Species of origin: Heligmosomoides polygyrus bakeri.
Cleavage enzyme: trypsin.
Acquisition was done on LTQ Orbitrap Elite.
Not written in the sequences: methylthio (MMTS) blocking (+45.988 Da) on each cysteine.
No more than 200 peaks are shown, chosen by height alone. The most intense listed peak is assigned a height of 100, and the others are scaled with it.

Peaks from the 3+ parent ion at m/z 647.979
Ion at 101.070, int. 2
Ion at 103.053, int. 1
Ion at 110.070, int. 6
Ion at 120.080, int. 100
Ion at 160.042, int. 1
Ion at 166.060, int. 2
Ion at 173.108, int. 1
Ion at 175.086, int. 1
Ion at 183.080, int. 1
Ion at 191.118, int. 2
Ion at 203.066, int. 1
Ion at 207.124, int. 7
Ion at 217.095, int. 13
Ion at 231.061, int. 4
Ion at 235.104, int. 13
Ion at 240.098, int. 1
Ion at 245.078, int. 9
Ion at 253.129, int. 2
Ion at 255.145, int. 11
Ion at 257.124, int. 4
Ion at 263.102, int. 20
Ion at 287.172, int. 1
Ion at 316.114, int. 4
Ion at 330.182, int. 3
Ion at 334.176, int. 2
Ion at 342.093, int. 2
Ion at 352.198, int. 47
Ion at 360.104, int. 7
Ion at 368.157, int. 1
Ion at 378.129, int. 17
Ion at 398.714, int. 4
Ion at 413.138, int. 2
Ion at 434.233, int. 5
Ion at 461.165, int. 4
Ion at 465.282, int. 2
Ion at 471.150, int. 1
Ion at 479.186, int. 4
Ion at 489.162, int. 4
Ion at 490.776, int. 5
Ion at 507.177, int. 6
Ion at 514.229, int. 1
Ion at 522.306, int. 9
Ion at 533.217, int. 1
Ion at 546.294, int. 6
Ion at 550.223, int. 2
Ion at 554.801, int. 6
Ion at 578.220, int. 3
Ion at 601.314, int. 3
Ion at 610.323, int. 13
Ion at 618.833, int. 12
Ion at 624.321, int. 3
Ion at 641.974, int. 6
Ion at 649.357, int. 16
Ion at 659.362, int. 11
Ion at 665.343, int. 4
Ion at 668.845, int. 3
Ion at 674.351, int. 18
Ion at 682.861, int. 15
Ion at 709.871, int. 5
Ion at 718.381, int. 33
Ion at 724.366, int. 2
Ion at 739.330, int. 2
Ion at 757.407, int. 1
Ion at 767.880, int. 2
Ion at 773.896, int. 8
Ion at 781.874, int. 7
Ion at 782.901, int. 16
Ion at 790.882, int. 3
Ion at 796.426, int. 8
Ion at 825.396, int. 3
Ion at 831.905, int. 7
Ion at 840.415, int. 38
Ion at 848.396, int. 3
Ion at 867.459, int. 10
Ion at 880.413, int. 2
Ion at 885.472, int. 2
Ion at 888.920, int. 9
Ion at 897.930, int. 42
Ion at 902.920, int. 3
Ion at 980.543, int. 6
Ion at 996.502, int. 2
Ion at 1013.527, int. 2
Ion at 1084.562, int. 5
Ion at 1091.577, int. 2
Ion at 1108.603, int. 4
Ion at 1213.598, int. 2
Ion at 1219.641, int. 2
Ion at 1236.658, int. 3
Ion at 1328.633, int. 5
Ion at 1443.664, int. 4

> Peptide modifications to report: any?
Yes, as follows: deamidation on N2.

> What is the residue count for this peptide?
It has 17 residues.

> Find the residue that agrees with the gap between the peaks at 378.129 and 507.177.
A residue mass of 129.043, that of glutamate (E), matches the observed gap of 129.048.

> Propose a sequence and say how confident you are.
FN[Deamidated]DEAQQQLAHHGLPHV (99%)

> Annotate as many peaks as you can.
[(255.145, "y2"), (352.198, "y3"), (465.282, "y4"), (522.306, "y5"), (659.362, "y6"), (330.182, "y6++"), (796.426, "y7"), (398.714, "y7++"), (867.459, "y8"), (434.233, "y8++"), (980.543, "y9"), (490.776, "y9++"), (1108.603, "y10"), (554.801, "y10++"), (1236.658, "y11"), (618.833, "y11++"), (682.861, "y12++"), (718.381, "y13++"), (782.901, "y14++"), (840.415, "y15++"), (897.930, "y16++"), (263.102, "b2"), (378.129, "b3"), (507.177, "b4"), (739.330, "b13++"), (1091.577, "y10-NH3"), (546.294, "y10-NH3++"), (1219.641, "y11-NH3"), (610.323, "y11-NH3++"), (674.351, "y12-NH3++"), (709.871, "y13-NH3++"), (773.896, "y14-H2O++"), (831.905, "y15-NH3++"), (888.920, "y16-H2O++"), (489.162, "b4-H2O"), (641.974, "precursor-H2O+++"), (203.066, "internal-N[Deamidated]D-CO"), (231.061, "internal-N[Deamidated]D"), (245.078, "internal-DE"), (257.124, "internal-QQ"), (316.114, "internal-DEA"), (342.093, "internal-N[Deamidated]DE-H2O"), (360.104, "internal-N[Deamidated]DE"), (101.070, "Q immonium"), (110.070, "H immonium"), (120.080, "F immonium")]

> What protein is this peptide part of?
Myoglobin-1 (myb-1, G3C8V8), residues 160 to 176.

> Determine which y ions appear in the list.
y2, y3, y4, y5, y6, y7, y8, y9, y10, y11, y12, y13, y14, y15 and y16.